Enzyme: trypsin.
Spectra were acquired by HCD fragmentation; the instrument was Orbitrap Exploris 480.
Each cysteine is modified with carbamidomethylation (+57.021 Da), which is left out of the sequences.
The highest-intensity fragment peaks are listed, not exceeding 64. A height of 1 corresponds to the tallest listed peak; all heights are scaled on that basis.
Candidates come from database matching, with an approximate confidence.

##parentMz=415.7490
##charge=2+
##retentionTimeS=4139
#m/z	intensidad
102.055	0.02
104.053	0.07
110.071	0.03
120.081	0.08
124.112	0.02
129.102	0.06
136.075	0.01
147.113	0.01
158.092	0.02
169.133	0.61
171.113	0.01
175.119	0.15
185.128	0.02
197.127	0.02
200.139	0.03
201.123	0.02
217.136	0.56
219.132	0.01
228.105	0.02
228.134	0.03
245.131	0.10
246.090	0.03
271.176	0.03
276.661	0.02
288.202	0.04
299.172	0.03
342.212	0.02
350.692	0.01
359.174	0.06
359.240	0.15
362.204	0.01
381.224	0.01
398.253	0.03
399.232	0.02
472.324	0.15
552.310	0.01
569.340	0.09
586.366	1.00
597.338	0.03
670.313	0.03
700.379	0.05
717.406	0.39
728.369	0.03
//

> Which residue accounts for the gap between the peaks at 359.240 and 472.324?
Gap: 113.084 | Match: leucine or isoleucine (L/I) | Residue mass: 113.084

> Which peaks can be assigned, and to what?
y1: 175.119
y2: 288.202
y3: 359.240
y4: 472.324
y5: 586.366
y6: 717.406
b2: 245.131
b3: 359.174
y1-NH3: 158.092
y2-NH3: 271.176
y3-NH3: 342.212
y5-NH3: 569.340
y6-NH3: 700.379
y6-NH3++: 350.692
a2: 217.136
int(LA): 185.128
int(NL-CO): 200.139
int(NL): 228.134
int(MN): 246.090
int(NLA): 299.172
Imm-M: 104.053

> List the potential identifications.
LMNLAIR (confident)